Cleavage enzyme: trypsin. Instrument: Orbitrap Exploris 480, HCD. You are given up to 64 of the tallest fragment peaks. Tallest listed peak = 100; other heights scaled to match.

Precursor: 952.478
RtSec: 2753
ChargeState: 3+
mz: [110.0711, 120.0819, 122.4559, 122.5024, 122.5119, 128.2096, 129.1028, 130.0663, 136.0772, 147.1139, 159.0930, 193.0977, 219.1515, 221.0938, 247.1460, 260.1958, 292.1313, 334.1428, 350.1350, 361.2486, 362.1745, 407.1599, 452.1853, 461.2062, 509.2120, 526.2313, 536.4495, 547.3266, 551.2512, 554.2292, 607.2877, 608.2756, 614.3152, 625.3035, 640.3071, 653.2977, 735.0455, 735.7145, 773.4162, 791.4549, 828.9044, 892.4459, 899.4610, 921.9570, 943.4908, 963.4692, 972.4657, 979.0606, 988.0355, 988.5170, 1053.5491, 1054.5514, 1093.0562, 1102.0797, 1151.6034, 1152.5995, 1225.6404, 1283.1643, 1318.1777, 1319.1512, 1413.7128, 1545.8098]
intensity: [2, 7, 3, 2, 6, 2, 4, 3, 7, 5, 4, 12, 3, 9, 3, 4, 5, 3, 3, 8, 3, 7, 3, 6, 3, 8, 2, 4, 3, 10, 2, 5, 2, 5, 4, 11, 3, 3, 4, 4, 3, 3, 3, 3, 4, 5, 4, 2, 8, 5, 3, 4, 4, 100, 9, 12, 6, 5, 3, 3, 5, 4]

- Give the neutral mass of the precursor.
  Mass (neutral) 2854.412 Da, computed as (m/z − 1.00728) × 3.

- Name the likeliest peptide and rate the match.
  GYADFVPMGASTIPLRGSEDIMWTIK [confident]

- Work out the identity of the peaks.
  y1 147.1139, y2 260.1958, y3 361.2486, y4 547.3266, y6 791.4549, y13 1545.8098, y13++ 773.4162, y18++ 988.0355, y19++ 1053.5491, y20++ 1102.0797, y21++ 1151.6034, y24++ 1318.1777, b2 221.0938, b3 292.1313, b4 407.1599, b5 554.2292, b6 653.2977, y1-H2O 129.1028, a2 193.0977, a5 526.2313, a6 625.3035, internal-FV-CO 219.1515, internal-FV 247.1460, internal-ADF 334.1428, internal-YAD 350.1350, internal-DFV 362.1745, imm F 120.0819, imm Y 136.0772, imm W 159.0930